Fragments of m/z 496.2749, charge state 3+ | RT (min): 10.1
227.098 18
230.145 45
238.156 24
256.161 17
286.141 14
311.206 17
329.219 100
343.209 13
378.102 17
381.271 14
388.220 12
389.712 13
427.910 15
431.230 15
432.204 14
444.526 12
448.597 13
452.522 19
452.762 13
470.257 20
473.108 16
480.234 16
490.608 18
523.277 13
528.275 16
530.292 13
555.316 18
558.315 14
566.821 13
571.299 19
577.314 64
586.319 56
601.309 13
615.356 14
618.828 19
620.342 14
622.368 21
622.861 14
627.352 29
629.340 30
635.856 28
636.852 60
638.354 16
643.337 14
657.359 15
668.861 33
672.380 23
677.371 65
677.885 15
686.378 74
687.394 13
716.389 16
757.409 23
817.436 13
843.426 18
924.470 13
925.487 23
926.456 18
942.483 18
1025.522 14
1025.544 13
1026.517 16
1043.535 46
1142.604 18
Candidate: TKVPETTQKASVTP - 99%
Elemental formula: C64H111N17O23; Monoisotopic mass: 1485.8039 Da; Mass error: -0.7 ppm; Backbone bonds with an ion: 7 of 13; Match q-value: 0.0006; Source protein: GTP:AMP phosphotransferase AK3, mitochondrial (Ak3, Q9WTP7); Protein positions: 214-227; Observed mass: 1485.803 Da; Stretches of unproven order: T1-K2, P4-E5, Q8-S11
Fragment matches:
ion	m/z
b3-H2O	311.206
b3	329.219
b5	555.316
b11-H2O^2+	577.314
b11^2+	586.319
y12^2+	629.340
b12^2+	635.856
b6-H2O	638.354
b13-H2O^2+	677.371
b13^2+	686.378
b7	757.409
y10-H2O	1043.535

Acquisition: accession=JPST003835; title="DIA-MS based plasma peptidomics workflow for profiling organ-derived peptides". The sample was sourced from Mus musculus. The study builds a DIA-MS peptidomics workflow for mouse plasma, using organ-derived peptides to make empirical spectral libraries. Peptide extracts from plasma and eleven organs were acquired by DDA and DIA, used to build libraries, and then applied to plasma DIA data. Sample conditions: material: pancreas; extract: endogenous peptide extract. No protease step here; the peptides were measured undigested. Data were collected on timsTOF HT.